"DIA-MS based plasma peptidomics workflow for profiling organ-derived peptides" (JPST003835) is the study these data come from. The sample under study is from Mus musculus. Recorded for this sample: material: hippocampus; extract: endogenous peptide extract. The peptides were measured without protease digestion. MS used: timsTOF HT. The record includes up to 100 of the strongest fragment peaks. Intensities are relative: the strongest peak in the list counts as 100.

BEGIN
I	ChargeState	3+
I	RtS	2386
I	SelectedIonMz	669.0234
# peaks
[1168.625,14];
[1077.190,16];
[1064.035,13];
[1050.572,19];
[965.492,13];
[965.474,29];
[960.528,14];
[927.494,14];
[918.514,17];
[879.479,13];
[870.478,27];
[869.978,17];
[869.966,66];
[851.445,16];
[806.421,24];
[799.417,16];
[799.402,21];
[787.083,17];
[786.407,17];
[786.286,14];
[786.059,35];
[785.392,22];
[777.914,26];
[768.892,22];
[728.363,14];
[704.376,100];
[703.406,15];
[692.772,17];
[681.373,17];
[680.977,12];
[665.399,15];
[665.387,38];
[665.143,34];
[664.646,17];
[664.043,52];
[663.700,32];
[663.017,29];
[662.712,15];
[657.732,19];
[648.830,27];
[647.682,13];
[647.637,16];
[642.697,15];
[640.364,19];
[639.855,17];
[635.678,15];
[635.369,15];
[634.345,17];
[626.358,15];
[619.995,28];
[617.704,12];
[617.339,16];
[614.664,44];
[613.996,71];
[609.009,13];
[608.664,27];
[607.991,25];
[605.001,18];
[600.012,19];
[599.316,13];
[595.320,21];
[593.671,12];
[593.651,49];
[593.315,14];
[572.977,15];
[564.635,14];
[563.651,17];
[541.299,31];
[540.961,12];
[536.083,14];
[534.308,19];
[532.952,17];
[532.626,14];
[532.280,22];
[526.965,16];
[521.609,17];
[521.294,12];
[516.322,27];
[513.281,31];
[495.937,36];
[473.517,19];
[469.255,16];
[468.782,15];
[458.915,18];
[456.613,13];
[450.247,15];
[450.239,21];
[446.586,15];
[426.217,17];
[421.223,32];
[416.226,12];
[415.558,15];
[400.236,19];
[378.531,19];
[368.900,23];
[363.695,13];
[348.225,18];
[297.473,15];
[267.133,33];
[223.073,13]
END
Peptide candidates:
1. RFLDTAFNLKAFEGKTF - 0.99
Monoisotopic mass: 2004.0469 Da; Mass error: +0.7 ppm; Explained intensity: 19%; Bonds covered: 8 of 16
Fragment ions: [(267.133, "y2 +TF"), (728.363, "y6"), (799.402, "y7 +A"), (927.494, "y8 +K"), (532.280, "b4"), (704.376, "b6 +TA"), (851.445, "b7 +F"), (426.217, "b7^2"), (965.492, "b8 +N"), (869.966, "b15^2"), (400.236, "b3-NH3"), (595.320, "b10-NH3^2"), (768.892, "b13-NH3^2"), (663.017, "prec-H2O^3")]